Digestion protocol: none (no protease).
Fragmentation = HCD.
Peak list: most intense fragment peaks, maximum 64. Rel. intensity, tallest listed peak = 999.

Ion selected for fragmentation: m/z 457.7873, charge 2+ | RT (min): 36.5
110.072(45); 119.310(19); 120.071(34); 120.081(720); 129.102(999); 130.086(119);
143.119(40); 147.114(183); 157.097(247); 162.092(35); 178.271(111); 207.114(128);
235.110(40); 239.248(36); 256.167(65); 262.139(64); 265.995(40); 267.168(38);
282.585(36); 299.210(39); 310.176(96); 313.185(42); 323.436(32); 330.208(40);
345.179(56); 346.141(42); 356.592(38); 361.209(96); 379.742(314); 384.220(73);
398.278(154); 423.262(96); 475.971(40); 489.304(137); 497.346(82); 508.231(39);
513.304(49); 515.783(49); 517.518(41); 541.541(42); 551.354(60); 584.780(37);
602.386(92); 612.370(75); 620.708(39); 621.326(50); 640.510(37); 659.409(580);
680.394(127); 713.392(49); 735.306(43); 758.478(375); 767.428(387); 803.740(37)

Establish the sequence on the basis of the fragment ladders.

Precursor (2+) at m/z 457.7873: neutral mass 913.560 Da.

y-ion ladder, read starting at the C-terminus, from H2O plus a proton (19.018):
y1 147.114: +128.096 = K
y2 262.139: +115.025 = D
y3 361.209: +99.070 = V
y4 489.304: +128.095 = K
y5 602.386: +113.082 = L/I
y6 659.409: +57.023 = G
y7 758.478: +99.069 = V
Delta mass, final y ion to intact peptide (MH+): 156.09 = perhaps R, or G + V (order unknown)

We read the b series from the N-terminus, starting from a proton (1.007):
b 157.097: +156.090 = perhaps R, or G + V (order unknown)
b 256.167: +99.070 = V
b 313.185: +57.018 = G

Sequence with mass gaps: (156.090 Da)VGLKVDK. L stands for leucine or isoleucine, which have the same mass.

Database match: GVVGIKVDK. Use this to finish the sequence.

The gap of 156.090 is GV, calculated 156.090.
Calculated mass 913.560 Da; observed 913.560 Da.

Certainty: confident, 99%
Peak assignments: 129.102 -> a(2); 659.409 -> y(6); 758.478 -> y(7); 379.742 -> y(7)^2; 157.097 -> b(2); 147.114 -> y(1); 398.278 -> int. VGIK; 489.304 -> y(4); 130.086 -> y(1)-NH3; 361.209 -> y(3); 602.386 -> y(5); 256.167 -> b(3); 262.139 -> y(2); 313.185 -> b(4); 330.208 -> y(6)^2; 299.210 -> int. GIK